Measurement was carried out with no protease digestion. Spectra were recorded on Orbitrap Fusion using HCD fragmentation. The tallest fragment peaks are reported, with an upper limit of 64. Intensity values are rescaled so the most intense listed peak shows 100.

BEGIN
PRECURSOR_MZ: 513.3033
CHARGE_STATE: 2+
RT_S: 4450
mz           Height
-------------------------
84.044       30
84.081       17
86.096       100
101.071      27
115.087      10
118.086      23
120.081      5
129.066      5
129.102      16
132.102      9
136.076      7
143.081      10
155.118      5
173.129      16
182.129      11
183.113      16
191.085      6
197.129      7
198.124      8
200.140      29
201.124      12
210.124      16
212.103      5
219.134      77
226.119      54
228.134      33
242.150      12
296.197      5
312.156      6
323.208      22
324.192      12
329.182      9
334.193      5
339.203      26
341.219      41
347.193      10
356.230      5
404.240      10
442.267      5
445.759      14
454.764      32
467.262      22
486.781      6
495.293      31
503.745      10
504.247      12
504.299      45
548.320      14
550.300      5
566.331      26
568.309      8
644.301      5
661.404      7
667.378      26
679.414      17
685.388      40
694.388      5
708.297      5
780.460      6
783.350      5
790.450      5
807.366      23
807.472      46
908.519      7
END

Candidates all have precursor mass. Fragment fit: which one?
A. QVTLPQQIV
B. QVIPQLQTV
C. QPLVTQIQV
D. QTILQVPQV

The peptide is QVIPQLQTV (B). The matched b and y ions number 6 for A, 10 for B, 6 for C and 4 for D.

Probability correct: 0.99
Peak labels: 86.10 [imm(L/I)], 219.13 [y2+], 226.12 [PQ internal], 807.47 [b7+], 504.30 [parent-H2O++], 341.22 [b3+], 685.39 [y6+], 228.13 [b2+], 84.04 [imm(Q-NH3)], 200.14 [a2+], 101.07 [a1+], 339.20 [IPQ internal], 667.38 [y6-H2O+], 566.33 [b5+], 118.09 [y1+], 467.26 [PQLQ internal], 323.21 [b3-H2O+], 679.41 [b6+], 210.12 [b2-H2O+], 548.32 [b5-H2O+], 242.15 [QL internal], 201.12 [y2-H2O+], 324.19 [b3-NH3+], 347.19 [y3+], 329.18 [y3-H2O+], 568.31 [PQLQT internal], 198.12 [PQ-CO internal], 908.52 [b8+], 661.40 [b6-H2O+], 780.46 [y7-H2O+], 442.27 [y4-H2O+], 790.45 [b7-NH3+]